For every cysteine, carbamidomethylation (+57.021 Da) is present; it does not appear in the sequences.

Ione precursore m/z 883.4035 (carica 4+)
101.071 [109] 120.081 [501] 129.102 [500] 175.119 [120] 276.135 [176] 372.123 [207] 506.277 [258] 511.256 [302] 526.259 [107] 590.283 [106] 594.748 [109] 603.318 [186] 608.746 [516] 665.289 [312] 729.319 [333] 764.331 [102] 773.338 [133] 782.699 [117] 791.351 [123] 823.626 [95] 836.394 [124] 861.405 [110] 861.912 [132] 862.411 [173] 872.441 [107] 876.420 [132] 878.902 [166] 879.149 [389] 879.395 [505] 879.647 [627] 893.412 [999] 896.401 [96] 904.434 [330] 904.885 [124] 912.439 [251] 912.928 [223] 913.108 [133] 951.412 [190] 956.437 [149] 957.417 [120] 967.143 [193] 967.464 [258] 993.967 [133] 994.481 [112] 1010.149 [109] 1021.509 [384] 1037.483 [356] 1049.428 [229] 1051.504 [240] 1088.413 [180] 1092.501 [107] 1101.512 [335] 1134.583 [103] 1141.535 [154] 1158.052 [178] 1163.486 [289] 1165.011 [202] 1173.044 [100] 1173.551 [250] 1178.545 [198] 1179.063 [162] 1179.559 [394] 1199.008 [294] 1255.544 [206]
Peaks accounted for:
  175.119 y1
  506.277 y4
  836.394 y7
  893.412 y8
  1021.509 y9
  511.256 y9²⁺
  1134.583 y10
  603.318 y11²⁺
  861.912 y15²⁺
  912.439 y16²⁺
  993.967 y17²⁺
  1037.483 y18²⁺
  1101.512 y19²⁺
  1158.052 y20²⁺
  967.143 y24³⁺
  1010.149 y25³⁺
  372.123 b3
  608.746 b9²⁺
  665.289 b10²⁺
  729.319 b11²⁺
  904.885 b14²⁺
  1049.428 b16²⁺
  1163.486 b18²⁺
  1199.008 b19²⁺
  1255.544 b20²⁺
  1092.501 y19-H2O²⁺
  764.331 b12-NH3²⁺
  878.902 parent-H2O⁴⁺
  879.149 parent-NH3⁴⁺
  101.071 imm. Q
  862.411 y15²⁺ isotope
  879.395 parent-NH3⁴⁺ isotope
  879.647 parent-NH3⁴⁺ 2nd isotope
Possible sequences:
1. (pyro)-QEMMEYRHQIQSYTCEIDALKGTNDSLMR [secure]
Molecular formula: C147H232N42O51S4
Calculated mass: 3529.5734 Da
Backbone bonds with an ion: 17 of 28
Protein: Desmin (DES, P17661)
Organism: Homo sapiens
Order not shown by the fragments: Q1-M3, Y6-Q9, C15-E16, I17-D18, T23-D25, S26-M28

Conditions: The sample was obtained from Homo sapiens. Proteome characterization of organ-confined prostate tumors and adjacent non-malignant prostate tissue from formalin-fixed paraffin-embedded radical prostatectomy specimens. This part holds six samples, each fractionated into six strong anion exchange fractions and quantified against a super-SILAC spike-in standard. Sample details: material: prostate tissue, FFPE radical prostatectomy; extract: whole cell protein extract, FASP digest; method: super-SILAC spike-in, SAX fractionation, Q Exactive. For digestion, trypsin was used. Fragmentation | HCD.